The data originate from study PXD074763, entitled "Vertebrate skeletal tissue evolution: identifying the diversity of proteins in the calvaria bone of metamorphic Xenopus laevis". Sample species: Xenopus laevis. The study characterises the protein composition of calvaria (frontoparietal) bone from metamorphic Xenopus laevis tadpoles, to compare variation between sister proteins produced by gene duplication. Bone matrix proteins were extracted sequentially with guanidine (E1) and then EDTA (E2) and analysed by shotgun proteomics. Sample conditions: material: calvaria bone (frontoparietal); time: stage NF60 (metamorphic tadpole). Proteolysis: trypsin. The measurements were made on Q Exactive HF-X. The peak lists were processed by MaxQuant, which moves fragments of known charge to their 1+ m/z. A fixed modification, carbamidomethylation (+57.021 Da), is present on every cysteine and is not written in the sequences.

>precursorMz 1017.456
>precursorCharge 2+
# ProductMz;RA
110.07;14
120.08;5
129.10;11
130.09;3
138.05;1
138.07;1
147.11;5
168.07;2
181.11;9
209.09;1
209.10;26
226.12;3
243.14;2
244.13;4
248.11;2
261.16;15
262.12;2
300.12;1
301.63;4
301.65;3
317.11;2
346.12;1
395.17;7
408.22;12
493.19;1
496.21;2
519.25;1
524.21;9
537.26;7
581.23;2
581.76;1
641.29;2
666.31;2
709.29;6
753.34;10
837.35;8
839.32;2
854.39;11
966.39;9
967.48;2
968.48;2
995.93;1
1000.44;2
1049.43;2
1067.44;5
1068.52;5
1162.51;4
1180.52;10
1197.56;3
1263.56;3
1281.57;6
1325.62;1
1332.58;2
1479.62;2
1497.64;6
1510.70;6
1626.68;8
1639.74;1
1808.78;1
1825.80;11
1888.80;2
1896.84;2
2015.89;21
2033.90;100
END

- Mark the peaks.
  147.11 is y1, 261.16 is y2, 408.22 is y3, 537.26 is y4, 666.31 is y5, 753.34 is y6, 854.39 is y7, 967.48 is y8, 1068.52 is y9, 1197.56 is y10, 1325.62 is y11, 1510.70 is y13, 1639.74 is y14, 1825.80 is y16, 1896.84 is y17, 209.10 is b2, 395.17 is b4, 524.21 is b5, 581.23 is b6, 709.29 is b7, 837.35 is b8, 966.39 is b9, 1067.44 is b10, 1180.52 is b11, 1281.57 is b12, 641.29 is b12++, 1497.64 is b14, 1626.68 is b15, 129.10 is y1-H2O, 130.09 is y1-NH3, 243.14 is y2-H2O, 244.13 is y2-NH3, 519.25 is y4-H2O, 1808.78 is y16-NH3, 248.11 is b3-H2O, 1049.43 is b10-H2O, 1162.51 is b11-H2O, 581.76 is b11-H2O++, 1263.56 is b12-H2O, 1479.62 is b14-H2O, 181.11 is a2, 496.21 is a5, 2033.90 is prec, 262.12 is int FN, 346.12 is int SEE, 110.07 is imm(H), 120.08 is imm(F), 968.48 is y8 M+1

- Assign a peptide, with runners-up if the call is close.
  HAGEEGQQETLTSEEFNK
Conf.: firm, 99%

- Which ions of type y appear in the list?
  y1, y2, y3, y4, y5, y6, y7, y8, y9, y10, y11, y13, y14, y16 and y17.